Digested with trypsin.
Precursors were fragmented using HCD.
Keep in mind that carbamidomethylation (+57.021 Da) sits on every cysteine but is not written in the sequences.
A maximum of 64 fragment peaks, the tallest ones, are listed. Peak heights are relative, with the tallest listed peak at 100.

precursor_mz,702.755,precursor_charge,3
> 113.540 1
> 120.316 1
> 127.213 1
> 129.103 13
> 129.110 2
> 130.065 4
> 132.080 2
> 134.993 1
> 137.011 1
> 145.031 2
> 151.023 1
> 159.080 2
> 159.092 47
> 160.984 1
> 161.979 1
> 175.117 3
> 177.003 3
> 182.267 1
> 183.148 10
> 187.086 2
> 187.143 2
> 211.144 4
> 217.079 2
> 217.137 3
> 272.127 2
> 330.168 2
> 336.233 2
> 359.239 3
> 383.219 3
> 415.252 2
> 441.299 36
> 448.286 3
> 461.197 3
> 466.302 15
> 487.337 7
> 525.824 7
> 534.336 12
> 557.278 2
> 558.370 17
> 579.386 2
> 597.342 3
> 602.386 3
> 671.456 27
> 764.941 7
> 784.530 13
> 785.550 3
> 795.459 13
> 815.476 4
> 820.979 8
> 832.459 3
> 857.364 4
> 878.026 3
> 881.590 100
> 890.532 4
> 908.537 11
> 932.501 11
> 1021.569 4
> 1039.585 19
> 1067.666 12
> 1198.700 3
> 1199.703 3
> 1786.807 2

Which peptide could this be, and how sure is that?
(-17.03)-QLKILTDIMWPIIAKLAR
Confidence in the match: firm, 99%

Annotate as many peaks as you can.
y1 at 175.117, y3 at 359.239, y4 at 487.337, y5 at 558.370, y6 at 671.456, y6++ at 336.233, y7 at 784.530, y8 at 881.590, y8++ at 441.299, y9 at 1067.666, y9++ at 534.336, y10 at 1198.700, y14++ at 820.979, b4 at 466.302, b5 at 579.386, b7 at 795.459, b8 at 908.537, b9 at 1039.585, y9-NH3++ at 525.824, b4-H2O at 448.286, b8-H2O at 890.532, b9-H2O at 1021.569, internal PI-CO at 183.148, internal PI at 211.144, internal TD at 217.079, Imm-W at 159.092, y10 isotope at 1199.703

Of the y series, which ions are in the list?
y1, y3, y4, y5, y6, y7, y8, y9, y10 and y14.

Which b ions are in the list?
b4, b5, b7, b8 and b9.

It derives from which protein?
Bifunctional coenzyme A synthase (COASY, Q13057), residues 436 to 453.

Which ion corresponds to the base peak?
Peak at m/z 881.590, assigned y8: the last 8 residues (PIIAKLAR), charge 1+.